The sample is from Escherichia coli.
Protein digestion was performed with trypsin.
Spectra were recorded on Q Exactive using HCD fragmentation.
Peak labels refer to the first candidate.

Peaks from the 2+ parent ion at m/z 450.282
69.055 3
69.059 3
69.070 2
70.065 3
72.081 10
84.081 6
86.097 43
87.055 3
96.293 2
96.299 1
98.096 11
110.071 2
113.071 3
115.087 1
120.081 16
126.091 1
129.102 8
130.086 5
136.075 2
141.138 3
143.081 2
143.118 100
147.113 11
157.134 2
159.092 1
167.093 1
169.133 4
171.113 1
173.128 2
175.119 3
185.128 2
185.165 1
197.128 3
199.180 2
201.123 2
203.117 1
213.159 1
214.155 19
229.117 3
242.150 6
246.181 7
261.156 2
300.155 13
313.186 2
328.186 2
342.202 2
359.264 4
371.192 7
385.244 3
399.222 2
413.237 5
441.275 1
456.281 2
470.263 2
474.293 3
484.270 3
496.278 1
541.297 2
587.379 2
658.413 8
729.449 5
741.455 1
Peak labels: {"imm(V)": 72.081, "imm(K-NH3)": 84.081, "imm(L/I)": 86.097, "internal AA-CO": 115.087, "y1-H2O+": 129.102, "y1-NH3+": 130.086, "internal AA": 143.081, "a1+": 143.118, "y1+": 147.113, "internal AL-CO": 157.134, "b1+": 171.113, "internal AL": 185.128, "internal LV-CO": 185.165, "internal LD-CO": 201.123, "internal LV": 213.159, "a2+": 214.155, "internal LD": 229.117, "b2+": 242.150, "y2+": 246.181, "internal ALD": 300.155, "b3+": 313.186, "internal DLV": 328.186, "internal LDL": 342.202, "y3+": 359.264, "internal AALD": 371.192, "internal ALDL": 413.237, "prec-H2O++": 441.275, "y4-H2O+": 456.281, "y4+": 474.293, "b5+": 541.297, "y5+": 587.379, "y6+": 658.413, "y7+": 729.449}
Possible identities:
1. [Carbamidomethyl]-LAALDLVK (0.90)
PTMs: carbamidomethylation on the N-terminus
Molecular formula: C41H74N10O12
Theoretical neutral mass: 898.5488 Da
Intensity explained: 77%
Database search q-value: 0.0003
Protein match: L-cystine-binding protein TcyJ (tcyJ, P0AEM9)
Protein positions: 199-206
Protein's organism: Escherichia coli
Neutral mass: 898.549 Da
Residues whose order the peaks leave open: none